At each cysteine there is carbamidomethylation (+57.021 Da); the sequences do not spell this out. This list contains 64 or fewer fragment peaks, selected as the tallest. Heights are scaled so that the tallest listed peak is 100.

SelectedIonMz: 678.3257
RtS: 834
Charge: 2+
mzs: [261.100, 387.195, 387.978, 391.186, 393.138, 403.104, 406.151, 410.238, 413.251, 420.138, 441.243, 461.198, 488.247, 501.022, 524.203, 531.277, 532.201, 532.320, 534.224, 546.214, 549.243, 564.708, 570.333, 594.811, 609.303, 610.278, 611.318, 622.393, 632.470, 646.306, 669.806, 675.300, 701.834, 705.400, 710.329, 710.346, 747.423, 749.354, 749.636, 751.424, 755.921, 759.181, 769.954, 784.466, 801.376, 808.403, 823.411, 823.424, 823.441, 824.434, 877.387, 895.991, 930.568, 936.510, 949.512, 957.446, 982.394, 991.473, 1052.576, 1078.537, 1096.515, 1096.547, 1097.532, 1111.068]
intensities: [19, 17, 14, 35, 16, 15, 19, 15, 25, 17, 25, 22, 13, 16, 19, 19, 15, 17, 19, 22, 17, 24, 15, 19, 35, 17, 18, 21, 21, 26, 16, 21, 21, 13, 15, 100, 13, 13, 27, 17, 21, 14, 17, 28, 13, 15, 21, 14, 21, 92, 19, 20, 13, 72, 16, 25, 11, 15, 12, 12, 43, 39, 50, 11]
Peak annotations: 710.346: y6, 936.510: y8, 1096.547: y9, 391.186: y3, 609.303: y5, 646.306: b5, 420.138: b3, 669.806: precursor-NH3++, 823.424: y7, 1078.537: y9-H2O
Candidate peptides:
  CVCLLTAFSER (99%)
Modifications: only the fixed ones
Precursor mass error: -0.4 ppm
Intensity explained: 25%
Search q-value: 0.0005
Organism: Mus musculus

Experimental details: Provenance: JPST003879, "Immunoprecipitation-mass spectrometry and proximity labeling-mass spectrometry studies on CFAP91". The sample analysed here came from Mus musculus. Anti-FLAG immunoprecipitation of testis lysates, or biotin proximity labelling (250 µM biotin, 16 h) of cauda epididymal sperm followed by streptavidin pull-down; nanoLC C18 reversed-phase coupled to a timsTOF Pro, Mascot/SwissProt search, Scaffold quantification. The sample: method: nanoLC-MS/MS, timsTOF Pro. The sample was digested using trypsin.